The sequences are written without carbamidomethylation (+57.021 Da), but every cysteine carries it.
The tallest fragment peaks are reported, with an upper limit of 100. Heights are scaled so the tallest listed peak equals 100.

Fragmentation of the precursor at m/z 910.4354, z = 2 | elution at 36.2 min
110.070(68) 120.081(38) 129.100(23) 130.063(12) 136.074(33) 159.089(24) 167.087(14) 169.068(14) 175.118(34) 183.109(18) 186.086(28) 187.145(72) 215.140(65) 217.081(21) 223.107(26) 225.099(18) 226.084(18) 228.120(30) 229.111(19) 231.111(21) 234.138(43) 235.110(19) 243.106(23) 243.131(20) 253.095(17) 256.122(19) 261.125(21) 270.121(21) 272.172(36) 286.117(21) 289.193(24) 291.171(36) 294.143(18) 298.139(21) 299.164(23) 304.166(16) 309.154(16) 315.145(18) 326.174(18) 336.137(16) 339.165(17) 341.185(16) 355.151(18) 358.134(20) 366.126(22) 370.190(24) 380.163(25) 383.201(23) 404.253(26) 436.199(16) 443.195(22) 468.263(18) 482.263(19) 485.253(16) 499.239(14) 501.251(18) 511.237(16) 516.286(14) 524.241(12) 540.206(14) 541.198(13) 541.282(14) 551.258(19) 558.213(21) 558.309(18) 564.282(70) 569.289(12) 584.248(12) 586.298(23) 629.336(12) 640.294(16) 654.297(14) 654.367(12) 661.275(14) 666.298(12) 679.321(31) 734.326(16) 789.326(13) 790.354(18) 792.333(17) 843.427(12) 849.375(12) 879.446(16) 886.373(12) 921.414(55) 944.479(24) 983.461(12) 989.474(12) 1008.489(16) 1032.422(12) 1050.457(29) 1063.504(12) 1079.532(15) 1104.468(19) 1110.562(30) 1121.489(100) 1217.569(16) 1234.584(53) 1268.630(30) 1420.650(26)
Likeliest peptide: TLGQWIAENQDCLGSK, probability 99%
Formula: C77H122N22O27S
Calculated monoisotopic mass: 1818.8570 Da
Mass error: -0.4 ppm
Backbone bonds with an ion: 10 of 15
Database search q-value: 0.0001
Protein: Mannose-6-phosphate isomerase (MPI, A0A5F9CH59)
Protein positions: 180-195
Neutral mass: 1818.856 Da
Fragment matches:
291.17 y3+ +GSK
404.25 y4+ +L
564.28 y5+ +C
679.32 y6+ +D
921.41 y8+ +NQ
1050.46 y9+ +E
1121.49 y10+ +A
1234.58 y11+ +I
1420.65 y12+ +W
215.14 b2+ +TL
586.30 b5+ +GQW
790.35 y7-NH3+
1032.42 y9-H2O+
1104.47 y10-NH3+
1217.57 y11-NH3+
187.15 a2+
558.31 a5+
485.25 int. LGQW
159.09 imm. W

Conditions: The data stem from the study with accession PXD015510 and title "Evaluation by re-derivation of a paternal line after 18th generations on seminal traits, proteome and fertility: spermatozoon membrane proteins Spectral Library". The sample comes from Oryctolagus cuniculus cuniculus. The sample: strain: paternal line R; material: spermatozoa. Proteins were subjected to digestion with trypsin. MS instrument: TripleTOF 5600.